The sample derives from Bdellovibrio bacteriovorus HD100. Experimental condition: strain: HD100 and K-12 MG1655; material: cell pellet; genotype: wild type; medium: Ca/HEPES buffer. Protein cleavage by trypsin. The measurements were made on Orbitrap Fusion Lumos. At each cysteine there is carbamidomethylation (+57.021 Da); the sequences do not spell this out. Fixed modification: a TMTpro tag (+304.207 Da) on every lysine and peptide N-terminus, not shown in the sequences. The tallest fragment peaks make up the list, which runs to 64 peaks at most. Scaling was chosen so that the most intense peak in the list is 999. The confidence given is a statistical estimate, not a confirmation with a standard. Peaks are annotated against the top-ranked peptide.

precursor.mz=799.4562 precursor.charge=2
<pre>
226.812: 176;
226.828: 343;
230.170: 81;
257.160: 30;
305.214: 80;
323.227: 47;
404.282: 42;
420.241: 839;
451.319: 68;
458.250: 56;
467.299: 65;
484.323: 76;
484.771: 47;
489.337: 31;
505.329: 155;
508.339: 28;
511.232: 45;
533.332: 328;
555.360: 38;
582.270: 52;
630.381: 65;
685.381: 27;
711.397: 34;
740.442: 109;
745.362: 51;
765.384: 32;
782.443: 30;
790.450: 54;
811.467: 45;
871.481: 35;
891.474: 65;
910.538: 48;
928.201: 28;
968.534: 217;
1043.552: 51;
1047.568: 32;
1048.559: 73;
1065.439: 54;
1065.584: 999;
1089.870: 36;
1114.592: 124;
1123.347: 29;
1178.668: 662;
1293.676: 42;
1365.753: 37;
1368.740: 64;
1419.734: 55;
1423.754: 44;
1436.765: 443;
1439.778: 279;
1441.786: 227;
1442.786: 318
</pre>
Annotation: 484.32 [y4], 555.36 [y5 +A], 740.44 [y8 +GGA], 871.48 [y9 +M], 968.53 [y10 +P], 484.77 [y10++], 1065.58 [y11 +P], 1178.67 [y12 +I], 420.24 [b1 +D], 533.33 [b2 +I], 630.38 [b3 +P], 1043.55 [b8], 1114.59 [b9 +A], 257.16 [y2-NH3], 467.30 [y4-NH3], 1048.56 [y11-NH3], 505.33 [a2], 790.45 [p-H2O++], 511.23 [PPMGGA internal], 305.21 [intact tag]
Assignment: DIPPMGGAAPLVR - 0.99
Modified residues: only the fixed ones | Chemical formula: C65[13C]7H121N17[15N]2O19S | Theoretical neutral mass: 1596.8982 Da | Mass error: -0.2 ppm | Intensity explained: 58% | Cleavages seen: 7 of 12 | Protein match: Prepilin-type N-terminal cleavage/methylation domain-containing protein (Bd2724, Q6MJP6) | Protein's organism: Bdellovibrio bacteriovorus | Order taken from the database: G6-A8, P10-R13